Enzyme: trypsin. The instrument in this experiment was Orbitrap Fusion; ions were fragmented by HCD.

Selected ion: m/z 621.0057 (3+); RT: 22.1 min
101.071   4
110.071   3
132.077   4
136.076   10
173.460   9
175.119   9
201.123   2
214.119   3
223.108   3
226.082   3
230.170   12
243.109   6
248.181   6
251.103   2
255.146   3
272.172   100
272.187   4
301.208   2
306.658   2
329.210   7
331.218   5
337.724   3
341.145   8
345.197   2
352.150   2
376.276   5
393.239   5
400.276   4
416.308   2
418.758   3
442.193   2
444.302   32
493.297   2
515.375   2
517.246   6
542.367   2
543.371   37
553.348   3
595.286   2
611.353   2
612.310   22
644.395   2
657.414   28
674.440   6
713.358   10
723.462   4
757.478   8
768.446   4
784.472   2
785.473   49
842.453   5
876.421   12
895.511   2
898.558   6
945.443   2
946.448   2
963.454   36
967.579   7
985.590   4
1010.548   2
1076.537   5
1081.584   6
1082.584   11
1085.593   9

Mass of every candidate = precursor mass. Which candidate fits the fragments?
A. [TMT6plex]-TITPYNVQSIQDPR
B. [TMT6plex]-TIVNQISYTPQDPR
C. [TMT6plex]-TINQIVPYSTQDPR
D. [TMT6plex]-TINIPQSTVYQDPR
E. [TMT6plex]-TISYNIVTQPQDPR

Select B ([TMT6plex]-TIVNQISYTPQDPR).

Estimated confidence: confident, 99%
Interpreted peaks: imm(Q) = 101.07; imm(Y) = 136.08; y_1 = 175.12; internal-IS = 201.12; internal-VN = 214.12; internal-SY-CO = 223.11; tag ion = 230.17; internal-NQ = 243.11; internal-SY = 251.10; y_2-NH3 = 255.15; y_2 = 272.17; y_5²⁺ = 306.66; b_1 = 331.22; internal-PQD = 341.15; internal-SYT = 352.15; a_2 = 416.31; internal-TPQD = 442.19; b_2 = 444.30; a_3 = 515.38; b_3 = 543.37; y_5-NH3 = 595.29; y_5 = 612.31; b_4 = 657.41; y_6 = 713.36; a_5 = 757.48; b_5-NH3 = 768.45; b_5 = 785.47; y_7 = 876.42; b_6 = 898.56; y_8-H2O = 945.44; y_8 = 963.45; b_7-H2O = 967.58; b_7 = 985.59; y_9 = 1076.54